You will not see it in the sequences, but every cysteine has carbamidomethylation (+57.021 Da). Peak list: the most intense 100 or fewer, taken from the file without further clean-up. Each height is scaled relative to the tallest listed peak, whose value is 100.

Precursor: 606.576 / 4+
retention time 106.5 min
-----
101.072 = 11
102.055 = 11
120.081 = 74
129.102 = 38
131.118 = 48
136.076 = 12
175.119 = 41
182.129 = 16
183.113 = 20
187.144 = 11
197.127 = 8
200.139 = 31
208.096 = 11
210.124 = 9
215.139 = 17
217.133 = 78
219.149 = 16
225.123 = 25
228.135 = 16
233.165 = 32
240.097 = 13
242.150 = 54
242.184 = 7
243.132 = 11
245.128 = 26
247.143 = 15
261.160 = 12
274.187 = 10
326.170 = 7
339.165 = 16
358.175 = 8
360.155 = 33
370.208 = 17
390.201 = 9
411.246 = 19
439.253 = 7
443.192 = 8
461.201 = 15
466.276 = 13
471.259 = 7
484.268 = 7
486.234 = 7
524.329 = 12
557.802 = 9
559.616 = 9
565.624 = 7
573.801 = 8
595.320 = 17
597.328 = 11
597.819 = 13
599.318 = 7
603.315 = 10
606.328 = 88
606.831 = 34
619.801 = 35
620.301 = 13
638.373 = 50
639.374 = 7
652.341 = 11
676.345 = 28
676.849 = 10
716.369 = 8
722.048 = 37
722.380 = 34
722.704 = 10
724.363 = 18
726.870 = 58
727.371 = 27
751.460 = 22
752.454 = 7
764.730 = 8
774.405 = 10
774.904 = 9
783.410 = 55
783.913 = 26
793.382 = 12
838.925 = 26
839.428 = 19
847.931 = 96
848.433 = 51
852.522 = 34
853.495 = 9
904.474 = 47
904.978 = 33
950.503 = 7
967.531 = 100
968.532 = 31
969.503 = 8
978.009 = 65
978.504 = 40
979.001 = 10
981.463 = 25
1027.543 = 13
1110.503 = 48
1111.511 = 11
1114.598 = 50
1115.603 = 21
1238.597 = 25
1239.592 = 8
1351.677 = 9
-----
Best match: LQQVFIELTLKEEQEEYKR
Conf.: 0.99
Mods: none | Molecular formula: C109H175N27O35 | Intensity explained: 56% | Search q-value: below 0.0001 | Protein match: Unconventional myosin-Ia (Myo1a, O88329) | Residues the ladder does not order: L1-Q2, E13-Q14, Y17-K18
Annotation: 101.072 is immonium Q | 102.055 is immonium E | 120.081 is immonium F | 136.076 is immonium Y | 175.119 is y1 | 187.144 is internal LT-CO | 197.127 is internal LT-H2O | 200.139 is internal QV-CO | 215.139 is internal LT | 219.149 is internal VF-CO | 225.123 is b2-NH3 | 228.135 is internal QV | 233.165 is internal FI-CO | 242.150 is b2 | 242.184 is internal LK | 243.132 is internal IE | 247.143 is internal VF | 261.160 is internal FI | 370.208 is b3 | 390.201 is internal FIE | 466.276 is y3 | 565.624 is y13 3+ | 595.320 is y4 | 599.318 is b5-NH3 | 603.315 is y14 3+ | 619.801 is y9 2+ | 620.301 is y9 2+ iso1 | 652.341 is y15 3+ | 676.345 is y10 2+ | 676.849 is y10 2+ iso1 | 724.363 is y5 | 726.870 is y11 2+ | 727.371 is y11 2+ iso1 | 774.405 is y12-H2O 2+ | 774.904 is y12-H2O 2+ iso1 | 783.410 is y12 2+ | 783.913 is y12 2+ iso1 | 838.925 is y13-H2O 2+ | 839.428 is y13-H2O 2+ iso1 | 847.931 is y13 2+ | 848.433 is y13 2+ iso1 | 904.474 is y14 2+ | 904.978 is y14 2+ iso1 | 969.503 is y15-NH3 2+ | 978.009 is y15 2+ | 978.504 is y15 2+ iso1 | 979.001 is y15 2+ iso2 | 981.463 is y7 | 1027.543 is y16 2+ | 1110.503 is y8 | 1111.511 is y8 iso1 | 1238.597 is y9 | 1239.592 is y9 iso1 | 1351.677 is y10

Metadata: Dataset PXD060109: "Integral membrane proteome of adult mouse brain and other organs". The sample is from Mus musculus. The sample: genotype: wild type; material: intestine; extract: integral membrane fraction (carbonate-extracted); time: adult. Proteins were subjected to digestion with trypsin.